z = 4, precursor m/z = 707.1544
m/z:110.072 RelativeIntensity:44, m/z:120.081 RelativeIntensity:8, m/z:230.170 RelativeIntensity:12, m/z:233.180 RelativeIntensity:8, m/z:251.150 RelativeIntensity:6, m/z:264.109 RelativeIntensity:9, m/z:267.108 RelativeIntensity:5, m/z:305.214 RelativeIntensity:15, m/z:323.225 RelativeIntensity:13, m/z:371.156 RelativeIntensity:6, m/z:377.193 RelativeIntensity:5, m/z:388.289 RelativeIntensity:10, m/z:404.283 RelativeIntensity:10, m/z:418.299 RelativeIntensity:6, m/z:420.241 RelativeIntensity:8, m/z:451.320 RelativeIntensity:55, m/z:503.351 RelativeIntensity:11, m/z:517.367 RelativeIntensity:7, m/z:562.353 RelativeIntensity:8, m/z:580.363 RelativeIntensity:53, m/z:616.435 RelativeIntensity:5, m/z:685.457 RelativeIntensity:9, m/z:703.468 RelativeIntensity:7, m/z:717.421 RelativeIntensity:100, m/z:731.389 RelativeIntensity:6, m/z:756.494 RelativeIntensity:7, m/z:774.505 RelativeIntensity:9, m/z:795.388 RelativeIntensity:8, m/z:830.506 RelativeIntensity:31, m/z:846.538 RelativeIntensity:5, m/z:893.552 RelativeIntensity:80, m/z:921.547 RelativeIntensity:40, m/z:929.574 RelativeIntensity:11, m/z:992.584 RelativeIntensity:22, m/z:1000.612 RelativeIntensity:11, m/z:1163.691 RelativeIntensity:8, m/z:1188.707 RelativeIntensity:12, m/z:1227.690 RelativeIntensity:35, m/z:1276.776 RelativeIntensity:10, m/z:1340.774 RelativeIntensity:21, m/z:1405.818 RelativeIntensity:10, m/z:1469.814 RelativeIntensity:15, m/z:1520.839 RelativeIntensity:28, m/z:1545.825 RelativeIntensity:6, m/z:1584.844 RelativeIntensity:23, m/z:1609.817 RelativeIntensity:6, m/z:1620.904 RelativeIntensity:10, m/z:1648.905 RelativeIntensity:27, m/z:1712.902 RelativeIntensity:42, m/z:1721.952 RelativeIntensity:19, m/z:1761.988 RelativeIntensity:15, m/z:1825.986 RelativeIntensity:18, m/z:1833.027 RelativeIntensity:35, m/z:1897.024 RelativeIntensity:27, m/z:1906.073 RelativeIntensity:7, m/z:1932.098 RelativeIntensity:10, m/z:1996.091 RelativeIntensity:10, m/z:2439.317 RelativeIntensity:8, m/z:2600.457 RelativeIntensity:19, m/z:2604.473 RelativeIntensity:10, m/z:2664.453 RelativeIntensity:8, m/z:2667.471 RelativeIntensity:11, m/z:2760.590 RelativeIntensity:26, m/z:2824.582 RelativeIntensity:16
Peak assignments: 451.320 (y1) | 580.363 (y2) | 717.421 (y3) | 830.506 (y4) | 929.574 (y5) | 1000.612 (y6) | 420.241 (b1) | 795.388 (b4) | 1227.690 (b5) | 1340.774 (b6) | 1469.814 (b7) | 1584.844 (b8) | 1712.902 (b9) | 1825.986 (b10) | 1897.024 (b11) | 1996.091 (b12) | 562.353 (y2-H2O) | 731.389 (b4-CH4SO) | 1163.691 (b5-CH4SO) | 1276.776 (b6-CH4SO) | 1405.818 (b7-CH4SO) | 1520.839 (b8-CH4SO) | 1648.905 (b9-CH4SO) | 1761.988 (b10-CH4SO) | 1833.027 (b11-CH4SO) | 1932.098 (b12-CH4SO) | 251.150 (internal IH) | 267.108 (internal HE) | 774.505 (internal LDK(+304.21)L) | 110.072 (H immonium) | 305.214 (tag ion)
Candidate peptides:
1. (+304.21)-DM(+15.99)LDK(+304.21)LEDQIAVIHEK(+304.21)	0.99
Elemental formula: C106[13C]21H212N24[15N]6O38S
Precursor mass error: +2.1 ppm
Matched intensity: 62%
Cleavages seen: 13 of 15
Source protein: Utrophin isoform X1 (UTRN, A0A9F3QUL7)
Protein positions: 1956-1971
Protein's organism: Python bivittatus
Measured neutral mass: 2824.588 Da

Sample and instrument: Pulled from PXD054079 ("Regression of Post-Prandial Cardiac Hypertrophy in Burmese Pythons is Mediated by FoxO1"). The sample derives from Python bivittatus. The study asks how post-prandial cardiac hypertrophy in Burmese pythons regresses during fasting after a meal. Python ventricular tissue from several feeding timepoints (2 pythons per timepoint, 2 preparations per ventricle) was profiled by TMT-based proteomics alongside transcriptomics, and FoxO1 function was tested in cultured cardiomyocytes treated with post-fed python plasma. Sample details: material: heart ventricle tissue; mixed: pooled feeding timepoints (TMT multiplex). The proteins underwent trypsin digestion. These spectra were measured on Q Exactive HF-X. Multiply charged fragments may be listed at their singly charged m/z, since the data were charge-deconvoluted.